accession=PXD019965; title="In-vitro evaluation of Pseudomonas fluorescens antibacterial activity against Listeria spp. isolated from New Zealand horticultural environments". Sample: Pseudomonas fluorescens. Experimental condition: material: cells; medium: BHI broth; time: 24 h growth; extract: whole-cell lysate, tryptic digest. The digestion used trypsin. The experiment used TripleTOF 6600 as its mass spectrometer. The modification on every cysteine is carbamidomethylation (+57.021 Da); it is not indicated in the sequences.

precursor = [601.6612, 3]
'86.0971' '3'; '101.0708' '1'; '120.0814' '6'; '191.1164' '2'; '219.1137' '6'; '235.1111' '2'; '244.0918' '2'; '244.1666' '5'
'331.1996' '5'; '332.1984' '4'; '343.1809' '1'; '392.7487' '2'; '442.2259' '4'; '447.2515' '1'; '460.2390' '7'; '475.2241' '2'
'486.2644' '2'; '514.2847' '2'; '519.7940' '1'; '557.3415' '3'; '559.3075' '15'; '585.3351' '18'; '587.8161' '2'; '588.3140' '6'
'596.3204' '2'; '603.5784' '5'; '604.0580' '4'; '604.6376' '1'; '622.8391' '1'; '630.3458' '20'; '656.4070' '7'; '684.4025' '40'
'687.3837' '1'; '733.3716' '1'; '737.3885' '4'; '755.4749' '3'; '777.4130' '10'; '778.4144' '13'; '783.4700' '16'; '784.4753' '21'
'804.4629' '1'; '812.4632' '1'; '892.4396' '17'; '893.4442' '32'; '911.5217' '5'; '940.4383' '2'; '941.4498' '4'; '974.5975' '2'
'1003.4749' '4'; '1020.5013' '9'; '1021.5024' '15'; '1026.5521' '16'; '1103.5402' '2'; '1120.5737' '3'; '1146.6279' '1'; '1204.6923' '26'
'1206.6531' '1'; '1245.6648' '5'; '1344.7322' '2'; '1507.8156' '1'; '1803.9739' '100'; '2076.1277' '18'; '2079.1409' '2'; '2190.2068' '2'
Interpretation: TDRLVVVQDFAVESPK
Assignment confidence: firm, 99%
Mods: none
Theoretical neutral mass: 1801.9574 Da
Precursor mass error: +2.4 ppm
Intensity explained: 41%
Protein match: Large ribosomal subunit protein uL4 (rplD, C3K2X5)
Residues: 114-129
Protein's organism: Pseudomonas fluorescens
Measured neutral mass: 1801.962 Da
Order not fixed by the main ion series: T1-L4, P15-K16
Explained peaks: 244.1666 y2 +PK, 331.1996 y3 +S, 460.2390 y4 +E, 559.3075 y5 +V, 630.3458 y6 +A, 777.4130 y7 +F, 892.4396 y8 +D, 1020.5013 y9 +Q, 486.2644 b4, 585.3351 b5 +V, 684.4025 b6 +V, 783.4700 b7 +V, 911.5217 b8 +Q, 1026.5521 b9 +D, 622.8391 b11++ +FA, 442.2259 y4-H2O, 1003.4749 y9-NH3, 557.3415 a5, 656.4070 a6, 755.4749 a7, 86.0971 immonium L/I, 101.0708 immonium Q, 120.0814 immonium F